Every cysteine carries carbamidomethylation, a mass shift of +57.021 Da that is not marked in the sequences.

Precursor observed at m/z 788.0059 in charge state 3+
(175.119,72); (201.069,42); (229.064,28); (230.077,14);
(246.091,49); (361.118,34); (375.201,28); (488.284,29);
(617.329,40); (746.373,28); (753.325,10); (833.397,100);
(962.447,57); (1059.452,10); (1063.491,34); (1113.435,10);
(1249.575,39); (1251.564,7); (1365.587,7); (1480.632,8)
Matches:
1. MNDSAAHRDDWTESEELAER (confident)
Modified residues: none
Formula: C95H144N30O39S
Calculated monoisotopic mass: 2360.9928 Da
Cleavages seen: 11 of 19
Order not fixed by the main ion series: M1-N2, S4-D10, A18-E19
Fragment annotation: 833.397: y7, 175.119: y1, 962.447: y8, 246.091: b2, 617.329: y5, 1249.575: y10, 1063.491: y9, 361.118: b3, 488.284: y4, 375.201: y3, 746.373: y6, 229.064: b2-NH3, 230.077: internal ND, 1113.435: b10

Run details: The sample was taken from Microbacterium sp. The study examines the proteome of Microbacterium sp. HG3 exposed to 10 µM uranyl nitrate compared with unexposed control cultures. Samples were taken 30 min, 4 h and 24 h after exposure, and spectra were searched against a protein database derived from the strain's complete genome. The sample: strain: HG3. The digesting enzyme was trypsin. Acquisition was done on Q Exactive HF.